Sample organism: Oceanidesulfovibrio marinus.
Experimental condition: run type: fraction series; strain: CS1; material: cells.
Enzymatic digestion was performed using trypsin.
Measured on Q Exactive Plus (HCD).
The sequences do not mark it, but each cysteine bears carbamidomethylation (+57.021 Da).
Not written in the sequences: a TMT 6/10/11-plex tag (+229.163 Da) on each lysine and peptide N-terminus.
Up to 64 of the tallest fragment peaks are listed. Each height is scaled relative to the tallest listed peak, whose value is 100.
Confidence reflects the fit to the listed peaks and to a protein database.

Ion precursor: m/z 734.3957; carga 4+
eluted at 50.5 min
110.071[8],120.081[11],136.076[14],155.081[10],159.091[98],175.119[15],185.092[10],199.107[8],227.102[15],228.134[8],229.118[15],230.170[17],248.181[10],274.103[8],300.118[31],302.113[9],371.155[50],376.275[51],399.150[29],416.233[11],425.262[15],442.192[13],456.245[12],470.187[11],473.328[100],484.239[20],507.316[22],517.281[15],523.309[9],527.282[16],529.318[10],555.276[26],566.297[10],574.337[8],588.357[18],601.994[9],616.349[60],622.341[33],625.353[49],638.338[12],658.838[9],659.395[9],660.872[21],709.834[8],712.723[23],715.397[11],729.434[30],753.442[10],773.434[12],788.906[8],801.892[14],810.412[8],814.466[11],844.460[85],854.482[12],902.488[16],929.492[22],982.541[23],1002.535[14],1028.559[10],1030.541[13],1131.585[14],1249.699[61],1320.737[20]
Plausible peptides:
1) ADTVIDWTPSDAIAPGLGATNTIHIR [secure, 99%]
PTMs: only the fixed ones; Formula: C127[13C]4H209N34[15N]O41; Calculated mass: 2933.5450 Da; Precursor mass error: +3.0 ppm; Share of listed intensity explained: 60%; Measured neutral mass: 2933.554 Da; Order not shown by the fragments: A1-D2, P9-I13, P15-L17, G18-A19, N21-I23, H24-I25
Assigned peaks: 175.119 y1, 425.262 y3, 753.442 y6, 854.482 y7, 982.541 y9, 1249.699 y12, 625.353 y12^2+, 1320.737 y13, 660.872 y13^2+, 902.488 y18^2+, 601.994 y18^3+, 416.233 b2, 517.281 b3, 616.349 b4, 729.434 b5, 844.460 b6, 1030.541 b7, 1131.585 b8, 588.357 a4, 155.081 internal PG, 185.092 internal PS, 199.107 internal TP, 228.134 internal GLG, 229.118 internal ID, 274.103 internal SDA, 300.118 internal PSD, 302.113 internal DW, 371.155 internal PSDA, 484.239 internal PSDAI, 555.276 internal PSDAIA, 110.071 imm(H), 159.091 imm(W), 230.170 tag ion